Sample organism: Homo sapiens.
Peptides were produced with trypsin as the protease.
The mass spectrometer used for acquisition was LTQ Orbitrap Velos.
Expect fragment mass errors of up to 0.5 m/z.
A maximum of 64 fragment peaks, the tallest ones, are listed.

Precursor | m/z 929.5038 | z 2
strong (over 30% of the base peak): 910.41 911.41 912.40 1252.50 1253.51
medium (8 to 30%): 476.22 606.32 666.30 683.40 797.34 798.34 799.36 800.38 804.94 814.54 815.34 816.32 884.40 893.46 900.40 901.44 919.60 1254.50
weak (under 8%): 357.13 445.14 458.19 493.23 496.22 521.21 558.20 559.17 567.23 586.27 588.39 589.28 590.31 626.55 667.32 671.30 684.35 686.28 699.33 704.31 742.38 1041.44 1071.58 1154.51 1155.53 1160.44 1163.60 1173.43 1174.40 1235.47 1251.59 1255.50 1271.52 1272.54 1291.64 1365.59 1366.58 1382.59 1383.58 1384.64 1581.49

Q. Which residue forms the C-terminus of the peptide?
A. Arginine, written R.

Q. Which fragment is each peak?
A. 704.31 is y5+ | 1252.50 is y10+ | 683.40 is y11++ | 804.94 is y13++ | 493.23 is b4+ | 606.32 is b5+ | 1154.51 is b10+ | 1382.59 is b12+ | 458.19 is y3-H2O+ | 1235.47 is y10-NH3+ | 588.39 is b5-H2O+ | 476.22 is y3+ or b4-NH3+ | 799.36 is b7-H2O+ or y6-H2O+ | 1253.51 is y10+ iso1 | 1383.58 is b12+ iso1

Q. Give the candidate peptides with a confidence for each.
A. LK(+8.01)NEIPNSHILDQYR(+10.01), 99%

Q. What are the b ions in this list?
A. b4, b5, b10 and b12.

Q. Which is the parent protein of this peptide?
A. Cystathionine beta-synthase (CBS, P35520), residues 210 to 224.

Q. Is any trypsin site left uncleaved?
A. No missed cleavages.

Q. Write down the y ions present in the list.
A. y5, y10, y11 and y13.